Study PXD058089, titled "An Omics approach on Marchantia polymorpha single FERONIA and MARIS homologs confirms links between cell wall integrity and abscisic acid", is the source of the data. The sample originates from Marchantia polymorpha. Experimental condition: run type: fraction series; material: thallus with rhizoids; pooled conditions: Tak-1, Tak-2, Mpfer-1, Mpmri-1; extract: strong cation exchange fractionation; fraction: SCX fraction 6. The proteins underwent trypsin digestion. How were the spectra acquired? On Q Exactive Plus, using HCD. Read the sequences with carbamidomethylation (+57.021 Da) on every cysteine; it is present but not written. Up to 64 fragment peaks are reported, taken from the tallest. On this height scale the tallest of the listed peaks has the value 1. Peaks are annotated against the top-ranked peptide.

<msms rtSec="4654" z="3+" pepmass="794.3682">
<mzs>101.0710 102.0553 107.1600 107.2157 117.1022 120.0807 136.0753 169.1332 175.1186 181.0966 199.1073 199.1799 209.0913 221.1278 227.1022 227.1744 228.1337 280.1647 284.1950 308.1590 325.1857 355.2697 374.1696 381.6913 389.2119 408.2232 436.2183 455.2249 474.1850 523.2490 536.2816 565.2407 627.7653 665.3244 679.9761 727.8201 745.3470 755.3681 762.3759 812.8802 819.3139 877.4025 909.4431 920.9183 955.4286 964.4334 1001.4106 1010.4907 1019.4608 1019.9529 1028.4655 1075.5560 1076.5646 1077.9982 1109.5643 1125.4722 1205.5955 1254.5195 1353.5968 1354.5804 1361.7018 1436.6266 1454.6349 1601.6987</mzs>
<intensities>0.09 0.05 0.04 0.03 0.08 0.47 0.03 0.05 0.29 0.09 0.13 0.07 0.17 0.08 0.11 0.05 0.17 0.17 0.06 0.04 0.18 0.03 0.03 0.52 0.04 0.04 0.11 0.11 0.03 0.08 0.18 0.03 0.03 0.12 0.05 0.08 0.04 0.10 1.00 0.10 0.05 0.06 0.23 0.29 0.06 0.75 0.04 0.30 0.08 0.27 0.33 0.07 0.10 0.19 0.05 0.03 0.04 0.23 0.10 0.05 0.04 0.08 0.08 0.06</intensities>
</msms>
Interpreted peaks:
  175.1186 y(1)
  389.2119 y(3)
  536.2816 y(4)
  665.3244 y(5)
  762.3759 y(6)
  381.6913 y(6)(2+)
  909.4431 y(7)
  455.2249 y(7)(2+)
  1010.4907 y(8)
  1109.5643 y(9)
  755.3681 y(12)(2+)
  812.8802 y(13)(2+)
  877.4025 y(14)(2+)
  920.9183 y(15)(2+)
  964.4334 y(16)(2+)
  1077.9982 y(18)(2+)
  227.1022 b(2)
  1028.4655 b(9)
  745.3470 y(6)-NH3
  955.4286 y(16)-H2O(2+)
  1019.4608 y(17)-H2O(2+)
  1019.9529 y(17)-NH3(2+)
  209.0913 b(2)-H2O
  308.1590 b(3)-H2O
  436.2183 b(4)-H2O
  523.2490 b(5)-H2O
  1125.4722 b(10)-H2O
  1254.5195 b(11)-H2O
  627.7653 b(11)-H2O(2+)
  1353.5968 b(12)-H2O
  1354.5804 b(12)-NH3
  1454.6349 b(13)-H2O
  727.8201 b(13)-H2O(2+)
  1601.6987 b(14)-H2O
  102.0553 a(1)
  199.1073 a(2)
  228.1337 int. VQ
  325.1857 int. PVQ
  374.1696 int. FPE
  101.0710 Imm-Q
  120.0807 Imm-F
Possible sequences:
1. EPVQSSEDRDEVTFPEFVDR: 99%
Modifications: none
Molecular formula: C102H153N27O39
Precursor mass error: +0.4 ppm
Matched intensity: 84%
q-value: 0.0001
Protein: glucose-6-phosphate 1-epimerase (Mp_6g19520, A0AAF6BTU5)
Location: 246-265
Protein's organism: Marchantia polymorpha
Measured neutral mass: 2380.083 Da